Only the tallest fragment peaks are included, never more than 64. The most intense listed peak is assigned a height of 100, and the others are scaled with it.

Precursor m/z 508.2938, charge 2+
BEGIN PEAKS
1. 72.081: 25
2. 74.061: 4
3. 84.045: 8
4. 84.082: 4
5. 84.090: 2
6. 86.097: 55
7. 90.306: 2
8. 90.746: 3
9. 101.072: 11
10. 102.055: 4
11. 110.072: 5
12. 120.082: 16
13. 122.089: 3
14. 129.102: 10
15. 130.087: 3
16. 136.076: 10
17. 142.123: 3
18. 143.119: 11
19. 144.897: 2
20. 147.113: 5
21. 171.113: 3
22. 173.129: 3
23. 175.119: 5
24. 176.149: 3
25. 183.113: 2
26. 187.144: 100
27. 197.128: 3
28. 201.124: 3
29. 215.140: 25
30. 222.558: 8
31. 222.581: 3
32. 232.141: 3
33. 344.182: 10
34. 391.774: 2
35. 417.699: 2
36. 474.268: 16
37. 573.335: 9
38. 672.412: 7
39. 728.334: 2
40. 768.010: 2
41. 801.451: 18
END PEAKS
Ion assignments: 175.12 is y1; 474.27 is y4; 573.34 is y5; 672.41 is y6; 801.45 is y7; 215.14 is b2; 344.18 is b3; 197.13 is b2-H2O; 74.06 is a1; 187.14 is a2; 72.08 is immonium V; 84.05 is immonium E-H2O; 86.10 is immonium L/I; 102.06 is immonium E
Best match: TIEVVPTTR
How sure: very high, 99%
Mods: none | Elemental formula: C44H78N12O15 | Precursor error: +2.1 ppm | Explained intensity: 70% | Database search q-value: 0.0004 | Protein match: GP-PDE domain-containing protein (SMACR_06553, A0A8S8ZZJ5) | Protein positions: 168-176 | Precursor neutral mass: 1014.573 Da

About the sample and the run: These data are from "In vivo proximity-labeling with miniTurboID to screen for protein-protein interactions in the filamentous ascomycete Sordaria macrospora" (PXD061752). Biological source: Sordaria macrospora. Recorded for this sample: material: mycelium, biotin affinity-enriched proteins; medium: Biomalt maize medium. Digest: trypsin. The mass spectrometer was Q Exactive HF. Where isotope peaks gave a fragment's charge, it was converted to its singly charged m/z.